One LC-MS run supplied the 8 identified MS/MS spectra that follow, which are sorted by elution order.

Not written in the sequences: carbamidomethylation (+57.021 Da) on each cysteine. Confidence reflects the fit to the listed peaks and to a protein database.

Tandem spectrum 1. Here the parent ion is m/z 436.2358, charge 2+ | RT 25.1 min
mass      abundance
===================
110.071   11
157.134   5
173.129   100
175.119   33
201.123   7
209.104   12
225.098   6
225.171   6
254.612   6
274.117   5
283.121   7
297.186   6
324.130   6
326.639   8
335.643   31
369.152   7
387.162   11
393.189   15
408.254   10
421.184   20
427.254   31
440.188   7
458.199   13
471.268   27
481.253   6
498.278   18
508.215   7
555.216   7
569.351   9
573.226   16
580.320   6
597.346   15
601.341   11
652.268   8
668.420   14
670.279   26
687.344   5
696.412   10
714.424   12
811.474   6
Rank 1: LATDPQAR
Match probability: 90%
Share of listed intensity explained: 13%; Stretches of unproven order: L1-A2, T3-D4, P5-A7
Assigned peaks:
157.134  a2+
175.119  y1+
471.268  y4+
687.344  y6+
Probably mixed in: SLPDAHSGS (2+, m/z 435.70): b2+ 201.123, y4+ 387.162, y5+ 458.199, y6+ 573.226, y7+ 670.279

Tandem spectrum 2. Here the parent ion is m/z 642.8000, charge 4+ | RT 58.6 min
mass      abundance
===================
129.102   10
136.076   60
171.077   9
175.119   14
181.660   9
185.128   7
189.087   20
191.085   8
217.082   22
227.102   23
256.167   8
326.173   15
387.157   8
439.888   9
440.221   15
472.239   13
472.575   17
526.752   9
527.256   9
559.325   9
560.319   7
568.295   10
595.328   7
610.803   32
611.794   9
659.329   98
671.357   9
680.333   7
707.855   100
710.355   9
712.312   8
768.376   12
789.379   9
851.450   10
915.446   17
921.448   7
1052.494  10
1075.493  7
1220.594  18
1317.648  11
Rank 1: SESTPEVSSSYPPPAHFAEHANAR
Match probability: 90%
Share of listed intensity explained: 81%; Stretches of unproven order: S1-E2, S3-S10, P14-A15, A18-E19, H20-A23
Assigned peaks:
136.076  imm Y
175.119  y1+
189.087  a2+
217.082  b2+
227.102  int. PE
326.173  int. PEV
387.157  b4-H2O+
439.888  y12+++
440.221  y12+++ isotope
472.239  y13+++
472.575  y13+++ isotope
526.752  y9++
527.256  y9++ isotope
568.295  y5+
610.803  y11++
659.329  y12++
707.855  y13++
712.312  b7-H2O+
768.376  y7+
789.379  y14++
915.446  y8+
1052.494  y9+
1220.594  y11+
1317.648  y12+

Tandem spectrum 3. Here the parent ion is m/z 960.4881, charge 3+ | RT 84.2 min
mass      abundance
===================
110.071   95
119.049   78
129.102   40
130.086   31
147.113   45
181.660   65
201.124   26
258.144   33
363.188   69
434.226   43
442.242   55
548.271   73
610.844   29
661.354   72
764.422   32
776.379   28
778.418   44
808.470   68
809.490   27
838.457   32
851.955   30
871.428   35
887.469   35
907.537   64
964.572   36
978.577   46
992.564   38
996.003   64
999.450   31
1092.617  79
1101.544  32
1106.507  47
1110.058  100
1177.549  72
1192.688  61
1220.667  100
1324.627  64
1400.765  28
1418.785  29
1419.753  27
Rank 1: IDGRPVGIVANQPTHFAGCLDINASEK
Match probability: 99%
Share of listed intensity explained: 80%; Stretches of unproven order: I1-R4, P5-I8, P13-T14, G18-C19, S25-E26
Assigned peaks:
110.071  imm H
129.102  y1-H2O+
130.086  y1-NH3+
147.113  y1+
201.124  a2+
258.144  a3+
363.188  y3+
434.226  y4+
442.242  b4+
548.271  y5+
610.844  b12++
661.354  y6+
776.379  y7+
778.418  b15++
808.470  b8+
851.955  b16++
887.469  b17++
907.537  b9+
978.577  b10+
996.003  b19++
1092.617  b11+
1101.544  b21-NH3++
1106.507  y10+
1110.058  b21++
1177.549  y11+
1192.688  a12+
1220.667  b12+
1324.627  y12+
1400.765  b14-H2O+
1418.785  b14+

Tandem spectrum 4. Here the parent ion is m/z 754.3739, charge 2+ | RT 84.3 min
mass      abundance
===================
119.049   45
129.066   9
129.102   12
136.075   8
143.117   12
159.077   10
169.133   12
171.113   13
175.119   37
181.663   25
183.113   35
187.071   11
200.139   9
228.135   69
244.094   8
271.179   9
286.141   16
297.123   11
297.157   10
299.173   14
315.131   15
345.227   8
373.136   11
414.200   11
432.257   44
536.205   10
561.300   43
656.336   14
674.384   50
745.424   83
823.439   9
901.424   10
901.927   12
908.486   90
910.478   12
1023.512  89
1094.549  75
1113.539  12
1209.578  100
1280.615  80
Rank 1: GAVADADYALESAVR
Match probability: 99%
Share of listed intensity explained: 78%; Stretches of unproven order: G1-A2, A13-V14
Assigned peaks:
129.066  b2+
136.075  imm Y
143.117  int. AV-CO
159.077  int. SA
171.113  int. AV
175.119  y1+
187.071  int. AD
200.139  a3+
228.135  b3+
271.179  a4+
286.141  int. VAD
299.173  b4+
345.227  y3+
373.136  int. ADAD
414.200  b5+
432.257  y4+
561.300  y5+
674.384  y6+
745.424  y7+
908.486  y8+
1023.512  y9+
1094.549  y10+
1209.578  y11+
1280.615  y12+

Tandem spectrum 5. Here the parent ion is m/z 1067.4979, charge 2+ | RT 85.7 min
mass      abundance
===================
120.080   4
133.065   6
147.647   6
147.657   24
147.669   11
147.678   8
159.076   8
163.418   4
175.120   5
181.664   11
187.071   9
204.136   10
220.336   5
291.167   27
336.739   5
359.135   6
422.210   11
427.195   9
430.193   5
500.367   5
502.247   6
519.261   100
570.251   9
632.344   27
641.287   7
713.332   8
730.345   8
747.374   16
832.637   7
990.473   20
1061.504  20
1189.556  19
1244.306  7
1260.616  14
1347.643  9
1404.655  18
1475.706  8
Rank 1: DAVGSGTAAGSAGAAGWDLPMSGK
Match probability: 99%
Share of listed intensity explained: 73%; Stretches of unproven order: D1-A2, V3-S5, G6-A8, G13-A14, G16-W17, G23-K24
Assigned peaks:
159.076  a2+
187.071  b2+
204.136  y2+
291.167  y3+
359.135  int. GWD
422.210  y4+
430.193  b5+
519.261  y5+
570.251  b7-H2O+
632.344  y6+
641.287  b8-H2O+
730.345  b9+
747.374  y7+
990.473  y9+
1061.504  y10+
1189.556  y12+
1260.616  y13+
1347.643  y14+
1404.655  y15+
1475.706  y16+

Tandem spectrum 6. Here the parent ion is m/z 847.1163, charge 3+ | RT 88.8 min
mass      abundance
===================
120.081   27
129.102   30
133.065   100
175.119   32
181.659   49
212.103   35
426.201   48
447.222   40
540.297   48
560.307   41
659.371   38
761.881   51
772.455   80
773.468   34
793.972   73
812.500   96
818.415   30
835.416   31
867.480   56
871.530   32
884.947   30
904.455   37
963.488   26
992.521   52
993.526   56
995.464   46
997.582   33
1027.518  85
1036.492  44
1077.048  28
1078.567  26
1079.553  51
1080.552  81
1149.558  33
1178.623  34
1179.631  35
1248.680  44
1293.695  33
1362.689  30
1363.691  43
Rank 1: GKHKPTFAPNVDGGDFVIVINADK
Match probability: 90%
Share of listed intensity explained: 27%; Stretches of unproven order: G1-A8, P9-N10, D12-F16, N21-K24
Assigned peaks:
120.081  imm F
129.102  y1-H2O+
426.201  int. PNVD
447.222  y4+
560.307  y5+
659.371  y6+
772.455  y7+
867.480  b8+
871.530  y8+
1078.567  b10+
1362.689  y13+
1363.691  y13+ isotope

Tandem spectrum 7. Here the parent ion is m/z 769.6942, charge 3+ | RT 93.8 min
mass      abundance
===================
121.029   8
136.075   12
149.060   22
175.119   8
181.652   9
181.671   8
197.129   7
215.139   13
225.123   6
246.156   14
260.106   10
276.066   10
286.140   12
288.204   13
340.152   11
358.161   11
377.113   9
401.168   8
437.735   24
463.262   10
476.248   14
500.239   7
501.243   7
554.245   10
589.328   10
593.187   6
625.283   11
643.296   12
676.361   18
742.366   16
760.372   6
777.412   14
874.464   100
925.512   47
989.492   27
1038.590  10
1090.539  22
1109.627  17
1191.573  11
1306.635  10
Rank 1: ELDVDAVVCDTTDPTSLTEAR
Match probability: 99%
Share of listed intensity explained: 65%; Stretches of unproven order: E1-D3, V4-A6, V8-T11, T18-E19
Assigned peaks:
175.119  y1+
215.139  a2+
225.123  b2-H2O+
246.156  y2+
260.106  int. VC
276.066  int. CD
286.140  int. VDA
340.152  b3-H2O+
358.161  b3+
377.113  int. CDT
401.168  int. DVDA
437.735  y8++
476.248  y4+
554.245  b5-H2O+
589.328  y5+
625.283  b6-H2O+
643.296  b6+
676.361  y6+
742.366  b7+
777.412  y7+
874.464  y8+
989.492  y9+
1090.539  y10+

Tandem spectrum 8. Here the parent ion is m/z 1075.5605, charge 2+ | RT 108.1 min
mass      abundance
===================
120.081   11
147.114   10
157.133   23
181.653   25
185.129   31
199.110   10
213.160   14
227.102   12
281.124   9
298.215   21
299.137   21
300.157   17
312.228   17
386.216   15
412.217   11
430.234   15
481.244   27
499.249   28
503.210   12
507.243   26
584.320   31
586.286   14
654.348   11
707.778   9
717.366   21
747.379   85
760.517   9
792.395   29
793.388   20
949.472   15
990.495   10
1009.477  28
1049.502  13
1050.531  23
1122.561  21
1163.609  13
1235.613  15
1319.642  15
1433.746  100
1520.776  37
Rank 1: SATGLSLSPTLIFDYPTPNR
Match probability: 90%
Share of listed intensity explained: 47%; Stretches of unproven order: S1-L5, S6-L7, P9-L11, F13-D14, P16-T17, P18-R20
Assigned peaks:
120.081  imm F
199.110  int. PT
299.137  b4-H2O+
386.216  y3+
412.217  b5-H2O+
430.234  b5+
499.249  b6-H2O+
584.320  y5+
747.379  y6+
1009.477  y8+
1122.561  y9+
1433.746  y12+
1520.776  y13+

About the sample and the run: Material from Mycobacterium tuberculosis H37Rv was analysed. The enzyme used for digestion was trypsin. Spectrometer: Orbitrap Eclipse.